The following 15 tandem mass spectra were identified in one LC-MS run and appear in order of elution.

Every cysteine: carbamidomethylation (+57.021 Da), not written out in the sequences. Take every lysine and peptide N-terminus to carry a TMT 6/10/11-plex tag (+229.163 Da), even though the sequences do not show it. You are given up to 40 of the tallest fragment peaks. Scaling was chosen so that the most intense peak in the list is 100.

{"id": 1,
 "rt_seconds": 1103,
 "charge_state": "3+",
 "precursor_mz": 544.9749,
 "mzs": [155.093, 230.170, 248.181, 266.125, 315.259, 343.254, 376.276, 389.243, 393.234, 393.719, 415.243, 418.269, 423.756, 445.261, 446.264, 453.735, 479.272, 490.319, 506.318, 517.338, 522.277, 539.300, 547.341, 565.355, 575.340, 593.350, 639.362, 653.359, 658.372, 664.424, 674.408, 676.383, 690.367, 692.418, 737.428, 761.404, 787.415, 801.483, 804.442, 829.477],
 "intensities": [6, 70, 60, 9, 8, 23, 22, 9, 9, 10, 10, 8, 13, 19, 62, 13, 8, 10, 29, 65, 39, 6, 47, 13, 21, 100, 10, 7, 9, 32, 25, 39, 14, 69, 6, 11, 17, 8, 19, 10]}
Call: LYSVHQEGNK - almost certain
Mass error: -0.5 ppm
Cleavages seen: 9 of 9
Protein: T-complex protein 1 subunit theta (Cct8, D4ACB8)
Fragment matches: 230.170 [tag ion]; 266.125 [int HQ]; 315.259 [a1]; 343.254 [b1]; 376.276 [y1]; 393.719 [y5-18(2+)]; 415.243 [b5(2+)]; 479.272 [b6(2+)]; 490.319 [y2]; 506.318 [b2]; 539.300 [prec-17(3+)]; 547.341 [y3]; 565.355 [a3]; 575.340 [b3-18]; 593.350 [b3]; 658.372 [y4-18]; 664.424 [a4]; 674.408 [b4-18]; 676.383 [y4]; 692.418 [b4]; 787.415 [y5-17]; 801.483 [a5]; 804.442 [y5]; 829.477 [b5]

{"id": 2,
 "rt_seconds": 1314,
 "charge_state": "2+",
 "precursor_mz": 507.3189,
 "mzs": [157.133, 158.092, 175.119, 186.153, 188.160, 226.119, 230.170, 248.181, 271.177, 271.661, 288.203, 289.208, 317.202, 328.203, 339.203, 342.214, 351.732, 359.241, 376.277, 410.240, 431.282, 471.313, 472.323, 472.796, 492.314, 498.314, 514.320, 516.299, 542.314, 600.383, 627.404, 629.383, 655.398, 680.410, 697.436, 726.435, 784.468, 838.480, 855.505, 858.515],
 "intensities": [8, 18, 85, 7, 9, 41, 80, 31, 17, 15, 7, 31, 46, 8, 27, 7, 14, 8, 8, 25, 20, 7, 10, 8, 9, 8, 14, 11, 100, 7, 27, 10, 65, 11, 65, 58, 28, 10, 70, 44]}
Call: SPQLALR - almost certain
Mass error: +0.0 ppm
Cleavages seen: 6 of 6
Fragment matches: 158.092 [y1-17]; 175.119 [y1]; 226.119 [int PQ]; 230.170 [tag ion]; 271.177 [y2-17]; 288.203 [y2]; 289.208 [a1]; 317.202 [b1]; 339.203 [int PQL]; 342.214 [y3-17]; 359.241 [y3]; 410.240 [int PQLA]; 472.323 [y4]; 498.314 [prec-18(2+)]; 514.320 [a3]; 542.314 [b3]; 600.383 [y5]; 627.404 [a4]; 655.398 [b4]; 680.410 [y6-17]; 697.436 [y6]; 726.435 [b5]

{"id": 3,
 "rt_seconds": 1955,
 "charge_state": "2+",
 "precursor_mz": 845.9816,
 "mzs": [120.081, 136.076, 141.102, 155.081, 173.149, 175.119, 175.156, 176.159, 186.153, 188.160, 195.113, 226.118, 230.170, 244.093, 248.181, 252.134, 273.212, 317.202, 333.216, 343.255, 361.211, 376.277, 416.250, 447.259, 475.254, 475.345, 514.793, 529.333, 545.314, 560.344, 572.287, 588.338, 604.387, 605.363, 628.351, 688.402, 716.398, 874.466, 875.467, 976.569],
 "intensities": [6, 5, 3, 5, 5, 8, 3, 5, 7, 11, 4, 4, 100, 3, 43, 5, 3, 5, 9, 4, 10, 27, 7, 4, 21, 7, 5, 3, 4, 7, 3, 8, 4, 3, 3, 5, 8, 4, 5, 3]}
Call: MNLQTGVNEVK - almost certain
Mass error: -0.2 ppm
Cleavages seen: 8 of 10
Protein: Nucleotide exchange factor SIL1 (Sil1, Q6P6S4)
Fragment matches: 230.170 [tag ion]; 333.216 [a1]; 361.211 [b1]; 376.277 [y1]; 447.259 [a2]; 475.254 [b2]; 475.345 [y2]; 560.344 [a3]; 588.338 [b3]; 604.387 [y3]; 688.402 [a4]; 716.398 [b4]; 874.466 [b6]

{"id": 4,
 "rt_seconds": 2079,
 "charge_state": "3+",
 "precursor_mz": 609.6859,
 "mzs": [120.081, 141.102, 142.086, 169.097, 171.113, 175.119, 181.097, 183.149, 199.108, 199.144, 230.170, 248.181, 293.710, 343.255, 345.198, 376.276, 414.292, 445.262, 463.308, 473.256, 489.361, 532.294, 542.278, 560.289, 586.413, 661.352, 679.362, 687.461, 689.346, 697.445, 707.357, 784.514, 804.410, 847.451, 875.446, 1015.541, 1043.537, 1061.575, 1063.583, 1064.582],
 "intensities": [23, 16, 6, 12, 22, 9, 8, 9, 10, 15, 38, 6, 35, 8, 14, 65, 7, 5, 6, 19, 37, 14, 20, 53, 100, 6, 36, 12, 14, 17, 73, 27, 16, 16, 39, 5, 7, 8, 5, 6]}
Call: DQSFPAPAPTPLK - almost certain
Mass error: +0.8 ppm
Cleavages seen: 11 of 12
Protein: Microtubule-associated protein 6 (Map6, Q63560)
Fragment matches: 120.081 [imm. F]; 141.102 [int PA-28]; 169.097 [int PA]; 171.113 [int PT-28]; 181.097 [int PT-18]; 199.108 [int PT]; 230.170 [tag ion]; 293.710 [y3(2+)]; 345.198 [b1]; 376.276 [y1]; 445.262 [a2]; 473.256 [b2]; 489.361 [y2]; 532.294 [a3]; 542.278 [b3-18]; 560.289 [b3]; 586.413 [y3]; 679.362 [a4]; 687.461 [y4]; 689.346 [b4-18]; 707.357 [b4]; 784.514 [y5]; 804.410 [b5]; 847.451 [a6]; 875.446 [b6]; 1015.541 [a8]; 1043.537 [b8]

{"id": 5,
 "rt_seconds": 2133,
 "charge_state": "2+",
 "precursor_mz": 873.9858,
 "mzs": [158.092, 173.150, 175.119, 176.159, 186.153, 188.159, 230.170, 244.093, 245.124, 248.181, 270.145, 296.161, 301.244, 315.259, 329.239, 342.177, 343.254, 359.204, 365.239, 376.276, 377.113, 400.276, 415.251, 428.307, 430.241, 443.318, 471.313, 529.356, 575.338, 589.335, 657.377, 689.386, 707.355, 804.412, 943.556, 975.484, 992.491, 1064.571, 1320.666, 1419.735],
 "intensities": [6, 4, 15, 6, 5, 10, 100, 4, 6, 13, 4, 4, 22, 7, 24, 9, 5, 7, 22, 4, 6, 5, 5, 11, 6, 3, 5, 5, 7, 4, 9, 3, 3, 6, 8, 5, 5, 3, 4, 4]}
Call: VVTCDTSVLIAPSR - almost certain
Mass error: +1.3 ppm
Cleavages seen: 9 of 13
Protein: RCG44159 (Fam8a1, A6J712)
Fragment matches: 158.092 [y1-17]; 175.119 [y1]; 230.170 [tag ion]; 245.124 [y2-17]; 301.244 [a1]; 329.239 [b1]; 342.177 [y3-17]; 359.204 [y3]; 377.113 [int TCD]; 428.307 [b2]; 430.241 [y4]; 529.356 [b3]; 689.386 [b4]; 804.412 [b5]; 943.556 [y9]; 992.491 [b7]

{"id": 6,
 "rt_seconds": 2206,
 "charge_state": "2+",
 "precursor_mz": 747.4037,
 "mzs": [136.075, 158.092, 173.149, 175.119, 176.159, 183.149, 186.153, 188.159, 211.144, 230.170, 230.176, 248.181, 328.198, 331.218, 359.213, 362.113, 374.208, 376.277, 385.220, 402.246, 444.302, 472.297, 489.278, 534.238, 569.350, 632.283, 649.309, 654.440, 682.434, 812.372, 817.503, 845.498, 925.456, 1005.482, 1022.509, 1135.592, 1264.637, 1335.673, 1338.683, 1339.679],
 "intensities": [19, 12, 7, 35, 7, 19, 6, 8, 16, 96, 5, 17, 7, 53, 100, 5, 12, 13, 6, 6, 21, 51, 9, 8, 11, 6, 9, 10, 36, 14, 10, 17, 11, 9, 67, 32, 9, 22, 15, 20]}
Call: ELPLYCSGGLR - almost certain
Mass error: +1.2 ppm
Cleavages seen: 8 of 10
Protein: Beclin-1 (Becn1, Q91XJ1)
Fragment matches: 136.075 [imm. Y]; 158.092 [y1-17]; 175.119 [y1]; 183.149 [int LP-28]; 211.144 [int LP]; 230.170 [tag ion]; 328.198 [y3-17]; 331.218 [a1]; 359.213 [b1]; 362.113 [int CSGG]; 374.208 [int PLY]; 385.220 [y4-17]; 402.246 [y4]; 444.302 [a2]; 472.297 [b2]; 489.278 [y5]; 534.238 [int PLYC]; 569.350 [b3]; 632.283 [y6-17]; 649.309 [y6]; 654.440 [a4]; 682.434 [b4]; 812.372 [y7]; 817.503 [a5]; 845.498 [b5]; 925.456 [y8]; 1005.482 [y9-17]; 1022.509 [y9]; 1135.592 [y10]

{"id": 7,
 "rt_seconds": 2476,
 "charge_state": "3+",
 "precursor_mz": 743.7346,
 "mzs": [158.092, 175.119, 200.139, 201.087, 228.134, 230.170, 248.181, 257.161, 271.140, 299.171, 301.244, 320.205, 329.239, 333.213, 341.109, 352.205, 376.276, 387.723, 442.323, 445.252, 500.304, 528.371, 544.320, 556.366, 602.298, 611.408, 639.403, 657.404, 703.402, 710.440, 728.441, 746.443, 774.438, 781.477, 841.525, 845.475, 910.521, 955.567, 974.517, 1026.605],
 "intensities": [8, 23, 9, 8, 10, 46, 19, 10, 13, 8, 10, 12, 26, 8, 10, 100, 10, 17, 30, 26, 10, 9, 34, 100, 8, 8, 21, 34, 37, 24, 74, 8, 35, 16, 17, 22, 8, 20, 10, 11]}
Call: VLNM[Oxidation]AAENDANIAIVGNVR - almost certain
Mass error: +1.5 ppm
Cleavages seen: 15 of 18
Protein: Neurexin-1 (Nrxn1, Q63372)
Fragment matches: 158.092 [y1-17]; 175.119 [y1]; 200.139 [int LN-28]; 201.087 [int AE]; 228.134 [int LN]; 230.170 [tag ion]; 257.161 [y2-17]; 271.140 [int VGN]; 299.171 [int ANI]; 301.244 [a1]; 329.239 [b1]; 442.323 [b2]; 445.252 [y4]; 528.371 [a3]; 544.320 [y5]; 556.366 [b3]; 639.403 [b4-64]; 657.404 [y6]; 703.402 [b4]; 710.440 [b5-64]; 728.441 [y7]; 746.443 [a5]; 774.438 [b5]; 781.477 [b6-64]; 841.525 [y8]; 845.475 [b6]; 910.521 [b7-64]; 955.567 [y9]; 974.517 [b7]; 1026.605 [y10]

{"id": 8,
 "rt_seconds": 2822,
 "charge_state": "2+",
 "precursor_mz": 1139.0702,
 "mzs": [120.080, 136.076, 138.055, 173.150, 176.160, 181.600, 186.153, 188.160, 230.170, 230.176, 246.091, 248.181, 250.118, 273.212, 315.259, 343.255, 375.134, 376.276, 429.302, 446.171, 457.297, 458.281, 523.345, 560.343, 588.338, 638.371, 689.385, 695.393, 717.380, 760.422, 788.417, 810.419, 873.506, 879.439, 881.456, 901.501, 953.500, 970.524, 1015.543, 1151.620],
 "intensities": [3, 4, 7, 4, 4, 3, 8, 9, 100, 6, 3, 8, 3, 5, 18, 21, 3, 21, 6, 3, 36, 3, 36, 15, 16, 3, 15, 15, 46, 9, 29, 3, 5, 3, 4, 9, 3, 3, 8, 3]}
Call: LNMEAINYM[Oxidation]AADGDFK - almost certain
Mass error: +1.6 ppm
Cleavages seen: 13 of 15
Protein: Galectin-1 (Lgals1, P11762)
Fragment matches: 120.080 [imm. F]; 136.076 [imm. Y]; 230.170 [tag ion]; 246.091 [int NM]; 315.259 [a1]; 343.255 [b1]; 375.134 [int NME]; 376.276 [y1]; 429.302 [a2]; 446.171 [int NMEA]; 457.297 [b2]; 523.345 [y2]; 560.343 [a3]; 588.338 [b3]; 638.371 [y3]; 689.385 [a4]; 695.393 [y4]; 717.380 [b4]; 760.422 [a5]; 788.417 [b5]; 810.419 [y5]; 873.506 [a6]; 881.456 [y6]; 901.501 [b6]; 1015.543 [b7]

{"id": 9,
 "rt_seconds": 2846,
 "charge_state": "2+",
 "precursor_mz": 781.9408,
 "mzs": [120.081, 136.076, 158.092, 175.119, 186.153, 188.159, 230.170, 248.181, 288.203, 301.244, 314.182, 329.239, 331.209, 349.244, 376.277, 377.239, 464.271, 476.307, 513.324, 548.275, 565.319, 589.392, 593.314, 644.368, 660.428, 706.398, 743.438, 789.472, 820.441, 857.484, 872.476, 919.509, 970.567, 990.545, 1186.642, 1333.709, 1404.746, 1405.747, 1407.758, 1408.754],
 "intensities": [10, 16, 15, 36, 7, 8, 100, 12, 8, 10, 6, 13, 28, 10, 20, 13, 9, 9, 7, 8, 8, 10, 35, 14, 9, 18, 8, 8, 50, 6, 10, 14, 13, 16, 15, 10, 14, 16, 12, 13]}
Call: FSEINVALEGVR - almost certain
Mass error: +0.2 ppm
Cleavages seen: 9 of 11
Protein: EF-hand domain family, member D1 (Efhd1, D4A9T5)
Fragment matches: 120.081 [imm. F]; 158.092 [y1-17]; 175.119 [y1]; 230.170 [tag ion]; 314.182 [y3-17]; 331.209 [y3]; 349.244 [a1]; 377.239 [b1]; 464.271 [b2]; 565.319 [a3]; 593.314 [b3]; 644.368 [y6]; 706.398 [b4]; 743.438 [y7]; 820.441 [b5]; 857.484 [y8]; 919.509 [b6]; 970.567 [y9]; 990.545 [b7]; 1186.642 [y11]

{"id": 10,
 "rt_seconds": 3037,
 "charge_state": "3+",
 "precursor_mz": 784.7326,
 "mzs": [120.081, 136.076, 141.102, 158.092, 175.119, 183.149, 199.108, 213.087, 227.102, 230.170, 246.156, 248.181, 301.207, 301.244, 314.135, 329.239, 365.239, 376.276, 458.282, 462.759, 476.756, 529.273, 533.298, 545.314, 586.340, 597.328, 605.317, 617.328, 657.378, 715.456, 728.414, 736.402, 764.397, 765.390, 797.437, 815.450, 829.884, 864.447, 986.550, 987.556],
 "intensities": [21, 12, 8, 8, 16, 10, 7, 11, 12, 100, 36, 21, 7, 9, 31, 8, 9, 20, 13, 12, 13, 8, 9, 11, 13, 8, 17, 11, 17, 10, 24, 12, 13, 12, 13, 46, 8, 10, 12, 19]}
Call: LDQAASHLQQLMEEAPDAR - almost certain
Mass error: +0.7 ppm
Cleavages seen: 11 of 18
Fragment matches: 158.092 [y1-17]; 175.119 [y1]; 230.170 [tag ion]; 246.156 [y2]; 458.282 [b2]; 476.756 [b7(2+)]; 529.273 [y5]; 533.298 [b8(2+)]; 586.340 [b3]; 597.328 [b9(2+)]; 657.378 [b4]; 728.414 [b5]; 797.437 [b6-18]; 815.450 [b6]

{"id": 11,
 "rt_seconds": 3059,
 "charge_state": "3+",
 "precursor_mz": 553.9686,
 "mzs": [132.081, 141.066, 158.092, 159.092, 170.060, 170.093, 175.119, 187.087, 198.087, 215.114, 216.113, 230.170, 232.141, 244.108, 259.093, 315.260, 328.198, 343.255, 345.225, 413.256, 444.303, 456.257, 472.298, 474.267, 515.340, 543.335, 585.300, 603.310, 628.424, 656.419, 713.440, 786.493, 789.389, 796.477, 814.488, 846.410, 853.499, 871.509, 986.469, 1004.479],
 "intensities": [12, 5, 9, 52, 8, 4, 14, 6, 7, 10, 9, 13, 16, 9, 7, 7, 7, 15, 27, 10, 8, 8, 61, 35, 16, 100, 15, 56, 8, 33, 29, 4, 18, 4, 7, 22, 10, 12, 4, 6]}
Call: LEALGTGWEELGR - almost certain
Mass error: +0.5 ppm
Cleavages seen: 12 of 12
Protein: Spectrin beta chain, non-erythrocytic 2 (Sptbn2, Q9QWN8)
Fragment matches: 158.092 [y1-17]; 159.092 [imm. W]; 175.119 [y1]; 215.114 [y2-17]; 216.113 [int GW-28]; 230.170 [tag ion]; 232.141 [y2]; 244.108 [int GW]; 259.093 [int EE]; 315.260 [a1]; 328.198 [y3-17]; 343.255 [b1]; 345.225 [y3]; 444.303 [a2]; 456.257 [y4-18]; 472.298 [b2]; 474.267 [y4]; 515.340 [a3]; 543.335 [b3]; 585.300 [y5-18]; 603.310 [y5]; 628.424 [a4]; 656.419 [b4]; 713.440 [b5]; 786.493 [a6]; 789.389 [y6]; 796.477 [b6-18]; 814.488 [b6]; 846.410 [y7]; 853.499 [b7-18]; 871.509 [b7]; 986.469 [y9-18]; 1004.479 [y9]

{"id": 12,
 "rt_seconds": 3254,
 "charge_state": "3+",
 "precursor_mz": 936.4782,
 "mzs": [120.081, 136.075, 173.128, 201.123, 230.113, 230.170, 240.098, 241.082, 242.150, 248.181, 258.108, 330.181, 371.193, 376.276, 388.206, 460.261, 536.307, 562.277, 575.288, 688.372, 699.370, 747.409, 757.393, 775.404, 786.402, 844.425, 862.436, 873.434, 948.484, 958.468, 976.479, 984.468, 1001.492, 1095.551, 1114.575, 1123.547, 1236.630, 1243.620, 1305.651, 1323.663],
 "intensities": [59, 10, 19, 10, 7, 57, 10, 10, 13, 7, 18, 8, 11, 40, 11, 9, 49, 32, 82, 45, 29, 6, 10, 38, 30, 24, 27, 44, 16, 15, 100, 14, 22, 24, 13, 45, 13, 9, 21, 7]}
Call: TEDLSSNFLSLQEIQSSYCK - almost certain
Mass error: +1.0 ppm
Cleavages seen: 17 of 19
Protein: Myotubularin-related protein 12 (Mtmr12, Q5FVM6)
Fragment matches: 120.081 [imm. F]; 136.075 [imm. Y]; 173.128 [int LS-28]; 201.123 [int LS]; 230.113 [int QE-28]; 230.170 [tag ion]; 240.098 [int QE-18]; 242.150 [int LQ]; 258.108 [int QE]; 371.193 [int LQE]; 376.276 [y1]; 460.261 [b2]; 536.307 [y2]; 575.288 [b3]; 688.372 [b4]; 699.370 [y3]; 747.409 [a5]; 757.393 [b5-18]; 775.404 [b5]; 786.402 [y4]; 844.425 [b6-18]; 862.436 [b6]; 873.434 [y5]; 948.484 [a7]; 958.468 [b7-18]; 976.479 [b7]; 984.468 [y6-17]; 1001.492 [y6]; 1095.551 [a8]; 1114.575 [y7]; 1123.547 [b8]; 1236.630 [b9]; 1243.620 [y8]; 1305.651 [b10-18]; 1323.663 [b10]

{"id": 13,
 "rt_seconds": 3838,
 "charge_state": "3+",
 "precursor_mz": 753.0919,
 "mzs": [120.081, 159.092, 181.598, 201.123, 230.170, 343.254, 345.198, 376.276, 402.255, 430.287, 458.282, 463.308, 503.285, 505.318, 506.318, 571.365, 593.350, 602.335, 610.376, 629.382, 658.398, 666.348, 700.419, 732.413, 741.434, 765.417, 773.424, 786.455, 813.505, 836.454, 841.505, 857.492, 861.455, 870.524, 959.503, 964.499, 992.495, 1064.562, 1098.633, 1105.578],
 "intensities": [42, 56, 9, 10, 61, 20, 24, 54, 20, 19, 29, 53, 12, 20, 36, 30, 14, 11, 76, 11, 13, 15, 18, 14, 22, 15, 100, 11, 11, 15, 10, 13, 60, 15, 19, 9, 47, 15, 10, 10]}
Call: TAAELAAIAGESELAASLALR - highly likely
Mass error: +0.5 ppm
Cleavages seen: 5 of 20
Protein: Gem-associated protein 5 (Gemin5, D3ZGD0)
Fragment matches: 230.170 [tag ion]; 402.255 [b2]; 602.335 [b4]; 786.455 [b6]; 857.492 [b7]; 1098.633 [b10]

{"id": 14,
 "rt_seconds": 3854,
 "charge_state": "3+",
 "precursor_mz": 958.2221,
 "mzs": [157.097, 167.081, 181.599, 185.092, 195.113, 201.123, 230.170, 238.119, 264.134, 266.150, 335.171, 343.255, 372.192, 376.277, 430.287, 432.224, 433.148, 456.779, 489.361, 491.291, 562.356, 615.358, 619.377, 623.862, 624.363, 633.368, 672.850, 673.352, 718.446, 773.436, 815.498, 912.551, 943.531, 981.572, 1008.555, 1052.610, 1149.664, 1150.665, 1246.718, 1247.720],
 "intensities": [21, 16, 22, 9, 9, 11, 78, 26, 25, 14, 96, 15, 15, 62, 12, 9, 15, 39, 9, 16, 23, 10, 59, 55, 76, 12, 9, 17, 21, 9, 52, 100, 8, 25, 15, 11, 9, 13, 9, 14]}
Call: LSVGLEDEKDLLEDLGQALK - highly likely
Mass error: +1.1 ppm
Cleavages seen: 5 of 19
Protein: Cystathionine gamma-lyase (Cth, P18757)
Fragment matches: 230.170 [tag ion]; 343.255 [b1]; 376.277 [y1]; 430.287 [b2]; 489.361 [y2]; 943.531 [b7]

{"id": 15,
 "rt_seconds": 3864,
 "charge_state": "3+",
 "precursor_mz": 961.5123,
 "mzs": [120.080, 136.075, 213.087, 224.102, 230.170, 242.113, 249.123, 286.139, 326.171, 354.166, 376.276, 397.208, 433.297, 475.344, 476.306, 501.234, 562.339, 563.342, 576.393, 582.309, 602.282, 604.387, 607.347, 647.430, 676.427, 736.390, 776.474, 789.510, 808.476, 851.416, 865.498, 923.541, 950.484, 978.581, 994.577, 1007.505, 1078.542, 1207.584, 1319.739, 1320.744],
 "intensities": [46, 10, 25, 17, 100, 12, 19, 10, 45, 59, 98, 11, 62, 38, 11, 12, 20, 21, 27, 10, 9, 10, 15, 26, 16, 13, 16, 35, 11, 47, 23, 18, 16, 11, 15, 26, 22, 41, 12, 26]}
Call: VFMEDVGAEPGSILTELGGFEVK - almost certain
Mass error: -1.3 ppm
Cleavages seen: 14 of 22
Fragment matches: 120.080 [imm. F]; 224.102 [int PGS-18]; 230.170 [tag ion]; 242.113 [int PGS]; 376.276 [y1]; 475.344 [y2]; 476.306 [b2]; 604.387 [y3]; 607.347 [b3]; 736.390 [b4]; 808.476 [y5]; 851.416 [b5]; 865.498 [y6]; 950.484 [b6]; 978.581 [y7]; 1007.505 [b7]; 1078.542 [b8]; 1207.584 [b9]

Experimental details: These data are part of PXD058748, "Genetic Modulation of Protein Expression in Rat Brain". organism=Rattus norvegicus. Conditions of this sample: material: whole brain. The sample was digested using trypsin. Tandem mass spectra were obtained on Orbitrap Fusion by means of HCD fragmentation.